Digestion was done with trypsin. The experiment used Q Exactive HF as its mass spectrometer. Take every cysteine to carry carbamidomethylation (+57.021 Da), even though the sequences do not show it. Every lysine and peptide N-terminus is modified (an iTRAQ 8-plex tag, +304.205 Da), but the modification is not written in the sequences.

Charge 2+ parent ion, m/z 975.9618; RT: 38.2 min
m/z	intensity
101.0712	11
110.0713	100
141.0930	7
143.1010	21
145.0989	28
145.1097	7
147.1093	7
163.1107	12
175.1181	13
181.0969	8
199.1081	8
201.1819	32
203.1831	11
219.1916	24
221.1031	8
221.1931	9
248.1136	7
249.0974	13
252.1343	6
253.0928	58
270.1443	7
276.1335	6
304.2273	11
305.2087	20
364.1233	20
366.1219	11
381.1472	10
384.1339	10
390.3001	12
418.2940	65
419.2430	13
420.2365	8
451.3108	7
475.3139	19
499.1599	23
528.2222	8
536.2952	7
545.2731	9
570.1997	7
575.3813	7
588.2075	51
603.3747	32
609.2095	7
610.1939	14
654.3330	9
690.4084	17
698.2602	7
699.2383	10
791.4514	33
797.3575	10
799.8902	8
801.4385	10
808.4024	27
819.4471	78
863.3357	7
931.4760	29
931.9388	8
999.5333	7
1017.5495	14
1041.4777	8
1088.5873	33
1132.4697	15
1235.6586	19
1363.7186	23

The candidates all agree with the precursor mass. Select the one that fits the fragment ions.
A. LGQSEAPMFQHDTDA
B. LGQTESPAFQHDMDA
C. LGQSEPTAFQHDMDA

C; LGQSEPTAFQHDMDA. Matched b and y fragment ions: 6 for A, 10 for B and 13 for C.

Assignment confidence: 99%
Matched peaks:
mz,ion
110.0713,immonium H
819.4471,b5
418.2940,b1
253.0928,int HD
588.2075,y5
1088.5873,b8
791.4514,a5
603.3747,b3
808.4024,b12^2
499.1599,int HDMD
1363.7186,b10
1235.6586,b9
475.3139,b2
690.4084,b4
1132.4697,y10
1017.5495,b7
390.3001,a1
101.0712,immonium Q
699.2383,y6-NH3
801.4385,b5-H2O
384.1339,int HDM
545.2731,int PTAFQ
528.2222,int FQHD
181.0969,int PT-H2O
199.1081,int PT
799.8902,b12-NH3^2
570.1997,y5-H2O
999.5333,b7-H2O
270.1443,int PTA
698.2602,y6-H2O
575.3813,a3
863.3357,y7
276.1335,int FQ
252.1343,int PTA-H2O